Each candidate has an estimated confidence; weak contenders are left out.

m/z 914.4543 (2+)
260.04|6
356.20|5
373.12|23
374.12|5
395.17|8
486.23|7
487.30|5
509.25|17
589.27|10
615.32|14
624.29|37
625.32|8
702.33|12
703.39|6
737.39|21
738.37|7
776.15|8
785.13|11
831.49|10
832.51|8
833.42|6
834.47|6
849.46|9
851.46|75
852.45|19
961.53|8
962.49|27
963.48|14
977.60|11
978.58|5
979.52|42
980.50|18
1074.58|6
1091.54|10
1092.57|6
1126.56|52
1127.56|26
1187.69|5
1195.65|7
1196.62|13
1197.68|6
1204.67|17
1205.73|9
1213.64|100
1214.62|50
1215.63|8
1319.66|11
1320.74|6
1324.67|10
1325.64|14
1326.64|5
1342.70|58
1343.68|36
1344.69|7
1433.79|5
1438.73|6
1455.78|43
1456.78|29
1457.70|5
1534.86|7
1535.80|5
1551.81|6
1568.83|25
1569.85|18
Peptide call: MQILESFQNLDNTFK
Confidence: 99%
Modifications: none; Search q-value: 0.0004
Peak assignments: 260.04 b2 | 356.20 b3-NH3 | 373.12 b3 | 374.12 b3 iso1 | 395.17 y3 | 486.23 b4 | 509.25 y4 | 615.32 b5 | 624.29 y5 | 625.32 y5 iso1 | 702.33 b6 | 703.39 b6 iso1 | 737.39 y6 | 738.37 y6 iso1 | 776.15 y13-H2O 2+ | 785.13 y13 2+ | 831.49 b7-H2O | 834.47 y7-NH3 | 849.46 b7 | 851.46 y7 | 852.45 y7 iso1 | 961.53 y8-H2O | 962.49 y8-NH3 | 963.48 y8-NH3 iso1 | 977.60 b8 | 978.58 b8 iso1 | 979.52 y8 | 980.50 y8 iso1 | 1074.58 b9-NH3 | 1091.54 b9 | 1092.57 b9 iso1 | 1126.56 y9 | 1127.56 y9 iso1 | 1187.69 b10-NH3 | 1195.65 y10-H2O | 1196.62 y10-NH3 | 1197.68 y10-NH3 iso1 | 1204.67 b10 | 1205.73 b10 iso1 | 1213.64 y10 | 1214.62 y10 iso1 | 1319.66 b11 | 1320.74 b11 iso1 | 1324.67 y11-H2O | 1325.64 y11-NH3 | 1326.64 y11-NH3 iso1 | 1342.70 y11 | 1343.68 y11 iso1 | 1433.79 b12 | 1438.73 y12-NH3 | 1455.78 y12 | 1456.78 y12 iso1 | 1534.86 b13 | 1535.80 b13 iso1 | 1551.81 y13-NH3 | 1568.83 y13 | 1569.85 y13 iso1

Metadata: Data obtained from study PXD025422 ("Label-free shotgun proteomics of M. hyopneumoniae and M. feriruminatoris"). Species in the dataset: Mesomycoplasma hyopneumoniae 232 and Mycoplasma feriruminatoris. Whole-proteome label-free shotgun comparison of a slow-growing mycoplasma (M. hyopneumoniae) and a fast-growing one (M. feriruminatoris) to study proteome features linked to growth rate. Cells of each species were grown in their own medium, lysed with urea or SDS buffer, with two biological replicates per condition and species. Conditions of this sample: strain: 232; material: cells; medium: Hayflick medium without glucose with 0.5% sodium pyruvate; time: 48 h growth. The protein sample was treated with trypsin for digestion. Tandem mass spectra were obtained on LTQ Orbitrap Velos by means of CID fragmentation. Fragment m/z values are accurate only to about 0.5.